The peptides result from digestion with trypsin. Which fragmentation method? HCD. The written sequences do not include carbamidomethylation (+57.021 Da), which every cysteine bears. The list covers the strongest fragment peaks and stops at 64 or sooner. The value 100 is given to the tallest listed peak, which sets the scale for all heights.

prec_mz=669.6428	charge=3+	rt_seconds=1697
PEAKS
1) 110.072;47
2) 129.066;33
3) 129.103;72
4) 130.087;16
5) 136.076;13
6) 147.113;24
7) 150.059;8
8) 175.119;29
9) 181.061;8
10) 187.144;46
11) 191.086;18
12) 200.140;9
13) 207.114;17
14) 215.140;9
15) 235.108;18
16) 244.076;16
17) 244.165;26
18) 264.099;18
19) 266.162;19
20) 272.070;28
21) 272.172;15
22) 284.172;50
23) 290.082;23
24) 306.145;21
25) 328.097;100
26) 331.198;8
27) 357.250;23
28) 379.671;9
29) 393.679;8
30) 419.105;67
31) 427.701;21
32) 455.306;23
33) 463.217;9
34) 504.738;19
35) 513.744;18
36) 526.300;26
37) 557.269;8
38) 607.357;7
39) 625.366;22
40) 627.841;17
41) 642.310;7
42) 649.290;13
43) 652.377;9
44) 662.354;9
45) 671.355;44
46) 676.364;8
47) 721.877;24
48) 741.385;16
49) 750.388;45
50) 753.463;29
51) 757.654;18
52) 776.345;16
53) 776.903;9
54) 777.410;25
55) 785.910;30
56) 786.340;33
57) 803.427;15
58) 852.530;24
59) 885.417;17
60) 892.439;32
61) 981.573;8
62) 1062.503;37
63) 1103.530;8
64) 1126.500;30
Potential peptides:
1. ECM(ox)AGTSGSEEVKVLEHK, 99%
Intensity explained: 46%; Protein's organism: Homo sapiens; Precursor neutral mass: 2005.907 Da; Order not shown by the fragments: E1-C2, G8-E10
Labelled peaks:
147.113	y1
284.172	y2
207.114	y3 2+
526.300	y4
625.366	y5
753.463	y6
852.530	y7
981.573	y8
627.841	y11 2+
671.355	y12 2+
721.877	y13 2+
750.388	y14 2+
785.910	y15 2+
290.082	b2
129.103	y1-H2O
130.087	y1-NH3
266.162	y2-H2O
607.357	y5-H2O
662.354	y12-H2O 2+
741.385	y14-H2O 2+
776.903	y15-H2O 2+
272.070	b2-H2O
419.105	b3-H2O
110.072	imm. H